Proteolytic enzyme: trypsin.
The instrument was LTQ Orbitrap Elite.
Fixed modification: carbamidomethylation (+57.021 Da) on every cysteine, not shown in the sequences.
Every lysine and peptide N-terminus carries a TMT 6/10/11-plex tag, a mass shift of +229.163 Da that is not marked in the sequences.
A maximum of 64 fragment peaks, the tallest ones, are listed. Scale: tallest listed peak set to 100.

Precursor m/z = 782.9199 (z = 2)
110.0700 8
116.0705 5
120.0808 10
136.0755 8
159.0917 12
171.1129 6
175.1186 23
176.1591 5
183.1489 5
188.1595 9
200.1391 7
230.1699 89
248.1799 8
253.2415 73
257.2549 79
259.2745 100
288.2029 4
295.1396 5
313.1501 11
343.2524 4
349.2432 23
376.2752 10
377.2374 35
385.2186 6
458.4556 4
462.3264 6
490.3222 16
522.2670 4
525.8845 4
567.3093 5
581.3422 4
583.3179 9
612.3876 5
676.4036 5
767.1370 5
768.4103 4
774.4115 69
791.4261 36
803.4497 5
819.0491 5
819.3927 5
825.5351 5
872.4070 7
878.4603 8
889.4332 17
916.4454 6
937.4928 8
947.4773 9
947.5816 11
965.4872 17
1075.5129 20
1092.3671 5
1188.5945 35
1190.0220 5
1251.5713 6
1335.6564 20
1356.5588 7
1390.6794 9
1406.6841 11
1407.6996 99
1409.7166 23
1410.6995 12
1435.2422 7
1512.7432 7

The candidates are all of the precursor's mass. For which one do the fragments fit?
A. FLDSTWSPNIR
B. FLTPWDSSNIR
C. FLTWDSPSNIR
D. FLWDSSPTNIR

D - FLWDSSPTNIR. The b and y ion matches total 6 for A, 6 for B, 6 for C and 12 for D.

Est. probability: 0.99
Marked peaks:
mz,ion
120.08,F immonium
159.09,W immonium
175.12,y1
230.17,tag ion
288.20,y2
295.14,internal PTN-H2O
313.15,internal PTN
349.24,a1
377.24,b1
385.22,y3-NH3
462.33,a2
490.32,b2
583.32,y5-NH3
676.40,b3
774.41,y7
791.43,b4
872.41,y8-NH3
878.46,b5
889.43,y8
937.49,a6
947.48,b6-H2O
965.49,b6
1075.51,y9
1188.59,y10